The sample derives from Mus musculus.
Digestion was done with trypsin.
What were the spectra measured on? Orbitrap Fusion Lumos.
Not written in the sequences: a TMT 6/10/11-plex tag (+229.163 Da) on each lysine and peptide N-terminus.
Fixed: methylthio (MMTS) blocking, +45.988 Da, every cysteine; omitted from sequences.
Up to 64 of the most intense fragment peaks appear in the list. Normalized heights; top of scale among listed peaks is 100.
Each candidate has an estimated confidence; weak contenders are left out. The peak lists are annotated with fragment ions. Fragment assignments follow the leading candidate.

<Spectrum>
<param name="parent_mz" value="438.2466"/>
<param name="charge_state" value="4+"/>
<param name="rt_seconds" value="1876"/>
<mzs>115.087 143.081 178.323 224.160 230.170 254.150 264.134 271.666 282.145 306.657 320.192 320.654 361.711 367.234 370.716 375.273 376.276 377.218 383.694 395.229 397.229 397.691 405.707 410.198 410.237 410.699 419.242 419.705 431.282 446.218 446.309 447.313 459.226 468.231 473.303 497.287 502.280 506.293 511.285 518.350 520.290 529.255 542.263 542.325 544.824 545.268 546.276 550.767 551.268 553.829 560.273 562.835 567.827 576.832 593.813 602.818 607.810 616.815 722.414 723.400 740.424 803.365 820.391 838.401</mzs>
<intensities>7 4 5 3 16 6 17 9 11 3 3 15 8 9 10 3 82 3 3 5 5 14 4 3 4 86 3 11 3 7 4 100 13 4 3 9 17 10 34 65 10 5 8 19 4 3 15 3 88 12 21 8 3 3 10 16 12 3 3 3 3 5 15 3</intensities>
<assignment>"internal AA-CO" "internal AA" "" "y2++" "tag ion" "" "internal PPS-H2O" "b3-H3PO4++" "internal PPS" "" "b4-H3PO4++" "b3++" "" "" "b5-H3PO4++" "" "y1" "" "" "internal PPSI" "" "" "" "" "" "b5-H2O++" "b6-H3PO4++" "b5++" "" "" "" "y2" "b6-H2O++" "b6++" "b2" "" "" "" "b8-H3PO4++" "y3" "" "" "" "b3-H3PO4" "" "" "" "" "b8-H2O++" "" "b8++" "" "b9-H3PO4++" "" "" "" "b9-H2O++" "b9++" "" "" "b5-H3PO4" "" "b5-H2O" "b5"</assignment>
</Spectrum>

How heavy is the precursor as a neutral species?
By the relation M = (m/z − 1.00728) × 4, M is 1748.957 Da.

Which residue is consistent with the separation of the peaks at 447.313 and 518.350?
Observed difference: 71.037. Matching residue: alanine (A). Residue mass: 71.037.

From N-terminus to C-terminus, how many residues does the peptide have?
Peptide length = 12 residues.

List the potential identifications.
{"SRS(+79.97)PTPPSIAAK": "fairly high"}